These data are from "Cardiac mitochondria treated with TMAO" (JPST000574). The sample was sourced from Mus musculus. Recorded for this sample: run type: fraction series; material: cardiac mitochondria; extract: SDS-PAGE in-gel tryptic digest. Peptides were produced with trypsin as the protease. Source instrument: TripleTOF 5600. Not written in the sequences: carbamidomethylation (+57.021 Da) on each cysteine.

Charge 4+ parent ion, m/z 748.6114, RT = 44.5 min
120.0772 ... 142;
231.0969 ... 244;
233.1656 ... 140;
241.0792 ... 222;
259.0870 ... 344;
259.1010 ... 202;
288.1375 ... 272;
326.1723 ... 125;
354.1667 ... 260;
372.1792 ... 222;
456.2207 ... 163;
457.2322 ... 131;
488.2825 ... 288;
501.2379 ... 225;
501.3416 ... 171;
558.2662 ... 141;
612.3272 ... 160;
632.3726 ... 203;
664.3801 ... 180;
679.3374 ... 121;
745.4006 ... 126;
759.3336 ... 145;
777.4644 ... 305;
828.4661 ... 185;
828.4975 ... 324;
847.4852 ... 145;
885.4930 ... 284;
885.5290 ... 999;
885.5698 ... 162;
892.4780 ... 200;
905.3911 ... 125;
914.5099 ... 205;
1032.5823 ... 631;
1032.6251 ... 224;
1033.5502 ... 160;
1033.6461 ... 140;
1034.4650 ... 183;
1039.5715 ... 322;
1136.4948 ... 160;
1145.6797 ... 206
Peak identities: 777.4644 -> y7; 914.5099 -> y8; 1034.4650 -> b8
Interpretation: LRPEDM(ox)FETWEDDLNGIHIVAFAEK
Estimated confidence: 0.60
Measured neutral mass: 2990.416 Da